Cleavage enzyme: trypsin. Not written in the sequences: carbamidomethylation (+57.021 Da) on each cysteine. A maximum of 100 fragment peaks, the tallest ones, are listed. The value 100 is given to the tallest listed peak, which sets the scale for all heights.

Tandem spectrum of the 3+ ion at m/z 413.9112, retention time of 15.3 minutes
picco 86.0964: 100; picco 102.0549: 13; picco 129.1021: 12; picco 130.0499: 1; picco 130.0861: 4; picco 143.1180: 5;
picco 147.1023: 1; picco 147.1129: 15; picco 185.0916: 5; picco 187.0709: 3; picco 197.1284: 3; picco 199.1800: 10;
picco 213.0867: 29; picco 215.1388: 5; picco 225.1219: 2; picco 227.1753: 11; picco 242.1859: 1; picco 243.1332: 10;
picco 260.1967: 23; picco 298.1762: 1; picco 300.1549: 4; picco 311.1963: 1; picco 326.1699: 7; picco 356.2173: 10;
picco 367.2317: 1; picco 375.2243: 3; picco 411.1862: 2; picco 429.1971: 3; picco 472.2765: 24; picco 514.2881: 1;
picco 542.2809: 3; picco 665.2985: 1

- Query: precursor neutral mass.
  Taking the proton mass 1.00728 off the m/z and then multiplying by 3 gives 1238.712 Da.

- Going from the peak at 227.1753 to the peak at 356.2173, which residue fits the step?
  The peaks are 129.0420 apart, matching glutamate (E) with residue mass 129.0426.

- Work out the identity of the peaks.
  y1 +K 147.1129
y2 +I 260.1967
y3 +D 375.2243
y4 +P 472.2765
b2 +IL 227.1753
b3 +E 356.2173
y1-18 129.1021
y1-17 130.0861
y2-18 242.1859
a2 199.1800
internal PD-28 185.0916
internal EG 187.0709
internal PD 213.0867
internal LE-28 215.1388
internal LE-18 225.1219
internal LE 243.1332
internal IEG 300.1549
internal LPD 326.1699
internal EIEG 429.1971
immonium L/I 86.0964
immonium E 102.0549

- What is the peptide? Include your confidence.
  ILEIEGLPDIK
Est. probability: 0.99

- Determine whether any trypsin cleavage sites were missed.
  Zero.

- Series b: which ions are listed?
  b2 and b3.